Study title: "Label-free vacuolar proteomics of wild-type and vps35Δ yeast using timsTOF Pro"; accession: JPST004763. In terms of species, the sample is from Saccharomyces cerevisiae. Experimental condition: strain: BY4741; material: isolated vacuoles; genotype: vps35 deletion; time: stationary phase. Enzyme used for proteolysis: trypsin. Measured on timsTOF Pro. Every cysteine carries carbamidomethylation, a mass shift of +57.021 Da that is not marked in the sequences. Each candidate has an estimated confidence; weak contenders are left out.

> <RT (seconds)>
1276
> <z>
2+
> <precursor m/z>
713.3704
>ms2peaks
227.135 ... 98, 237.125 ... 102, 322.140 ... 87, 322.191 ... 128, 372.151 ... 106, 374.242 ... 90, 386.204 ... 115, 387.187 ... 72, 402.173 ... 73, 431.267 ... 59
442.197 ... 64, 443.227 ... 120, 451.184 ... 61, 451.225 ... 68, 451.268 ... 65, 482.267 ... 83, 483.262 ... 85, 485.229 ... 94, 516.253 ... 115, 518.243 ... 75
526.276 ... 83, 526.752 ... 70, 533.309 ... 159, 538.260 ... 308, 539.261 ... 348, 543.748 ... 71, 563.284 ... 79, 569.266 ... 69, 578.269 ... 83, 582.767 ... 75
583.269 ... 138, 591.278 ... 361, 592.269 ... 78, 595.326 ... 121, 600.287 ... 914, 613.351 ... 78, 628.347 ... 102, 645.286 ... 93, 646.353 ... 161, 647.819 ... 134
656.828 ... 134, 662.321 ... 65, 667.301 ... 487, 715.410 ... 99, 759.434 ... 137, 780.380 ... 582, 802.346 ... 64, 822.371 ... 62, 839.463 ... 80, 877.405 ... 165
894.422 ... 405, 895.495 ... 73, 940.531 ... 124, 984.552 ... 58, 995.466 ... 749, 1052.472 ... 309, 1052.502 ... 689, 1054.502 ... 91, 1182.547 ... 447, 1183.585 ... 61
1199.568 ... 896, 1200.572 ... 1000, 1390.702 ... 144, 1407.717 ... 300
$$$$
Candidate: LIFGTNLESEFR - high
Monoisotopic mass: 1424.7300 Da
Precursor mass error: -2.6 ppm
From protein: Dipeptidyl aminopeptidase A (STE13, P33894)
Location: 253-264
Fragment annotation:
322.191  y2
374.242  b3
386.204  int GTNL
431.267  b4
451.225  y3
518.243  y9-NH3²⁺
526.752  y9²⁺
538.260  y4
591.278  y10-H2O²⁺
600.287  y10²⁺
628.347  b6-H2O
646.353  b6
647.819  y11-H2O²⁺
656.828  y11²⁺
667.301  y5
759.434  b7
780.380  y6
877.405  y7-NH3
894.422  y7
995.466  y8
1052.502  y9
1182.547  y10-NH3
1199.568  y10
1200.572  y10 M+1